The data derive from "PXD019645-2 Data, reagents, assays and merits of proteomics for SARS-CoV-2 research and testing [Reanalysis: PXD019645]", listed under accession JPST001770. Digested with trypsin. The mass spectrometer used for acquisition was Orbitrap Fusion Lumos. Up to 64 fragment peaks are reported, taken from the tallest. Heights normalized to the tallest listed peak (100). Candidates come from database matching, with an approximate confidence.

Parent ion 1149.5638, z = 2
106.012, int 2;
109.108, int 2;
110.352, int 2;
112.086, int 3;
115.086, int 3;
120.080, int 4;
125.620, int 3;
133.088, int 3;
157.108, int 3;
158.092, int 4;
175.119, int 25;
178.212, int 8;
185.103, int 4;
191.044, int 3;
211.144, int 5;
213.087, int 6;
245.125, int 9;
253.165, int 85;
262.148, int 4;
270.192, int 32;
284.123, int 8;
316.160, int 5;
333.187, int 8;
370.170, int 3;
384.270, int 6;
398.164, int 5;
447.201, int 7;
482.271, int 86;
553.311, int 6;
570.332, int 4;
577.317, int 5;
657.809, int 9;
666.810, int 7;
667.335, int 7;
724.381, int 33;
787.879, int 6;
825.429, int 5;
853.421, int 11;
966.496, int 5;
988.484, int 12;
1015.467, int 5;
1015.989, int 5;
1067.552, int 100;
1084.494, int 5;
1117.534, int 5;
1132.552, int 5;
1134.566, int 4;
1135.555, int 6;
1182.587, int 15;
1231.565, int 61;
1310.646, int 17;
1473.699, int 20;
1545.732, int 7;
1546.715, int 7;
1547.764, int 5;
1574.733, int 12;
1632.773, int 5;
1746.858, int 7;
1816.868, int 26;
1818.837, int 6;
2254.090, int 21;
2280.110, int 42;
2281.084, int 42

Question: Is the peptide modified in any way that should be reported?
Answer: None to report.

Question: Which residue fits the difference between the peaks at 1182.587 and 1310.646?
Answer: The peaks are 128.059 apart, matching glutamine (Q) with residue mass 128.059.

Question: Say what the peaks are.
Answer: R-NH3 immonium 112.086, F immonium 120.080, y1-H2O 157.108, y1-NH3 158.092, y1 175.119, PD internal 213.087, y2-NH3 245.125, b2-NH3 253.165, y2 262.148, b2 270.192, PDA internal 284.123, y3-NH3 316.160, y3 333.187, PDAN internal 398.164, y4-NH3 447.201, b4 482.271, b5 553.311, y5 577.317, b12-H2O++ 657.809, b12++ 666.810, y6 724.381, b14++ 787.879, b8 825.429, y7 853.421, y8 966.496, b9 988.484, y9 1067.552, y19-NH3++ 1084.494, y10 1182.587, b11 1231.565, y11 1310.646, y12 1473.699, b14 1574.733, y16 1816.868

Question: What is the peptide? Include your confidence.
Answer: LRPDANSAYQDTLEFLMASR - 0.99

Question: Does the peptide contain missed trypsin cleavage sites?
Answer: Count: 0.

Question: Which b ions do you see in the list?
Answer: b2, b4, b5, b8, b9, b11, b12 and b14.